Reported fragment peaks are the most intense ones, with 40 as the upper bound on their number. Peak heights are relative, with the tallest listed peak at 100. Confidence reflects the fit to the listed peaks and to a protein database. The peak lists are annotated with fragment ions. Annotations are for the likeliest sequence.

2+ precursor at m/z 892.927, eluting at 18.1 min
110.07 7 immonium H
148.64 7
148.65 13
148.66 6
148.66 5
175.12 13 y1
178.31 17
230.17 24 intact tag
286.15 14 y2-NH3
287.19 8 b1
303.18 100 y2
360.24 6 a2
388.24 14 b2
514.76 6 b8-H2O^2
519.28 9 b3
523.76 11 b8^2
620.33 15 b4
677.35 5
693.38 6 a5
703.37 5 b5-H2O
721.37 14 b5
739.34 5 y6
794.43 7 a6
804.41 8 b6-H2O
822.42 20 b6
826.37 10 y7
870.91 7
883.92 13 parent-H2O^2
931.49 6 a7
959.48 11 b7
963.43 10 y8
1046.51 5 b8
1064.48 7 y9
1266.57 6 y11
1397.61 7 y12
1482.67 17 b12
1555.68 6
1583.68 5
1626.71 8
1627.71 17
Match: [TMT6plex]-GTMTTTHSYTGDQR, 99%
Modifications: a TMT 6/10/11-plex tag on the N-terminus
Chemical formula: C70[13C]4H118N21[15N]O27S
Monoisotopic mass: 1783.8362 Da
Bonds covered: 10 of 13
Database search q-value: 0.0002
Observed mass: 1783.839 Da
Order taken from the database: Y9-D12

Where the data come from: This sample is of Arabidopsis thaliana origin. Sample details: strain: Col-4; material: seedlings; genotype: wild type; medium: half-strength Murashige and Skoog, 1% sucrose, agar; fraction: 5. Digest: trypsin. The peptide ions were fragmented by HCD; the mass spectrometer was Orbitrap Fusion Lumos.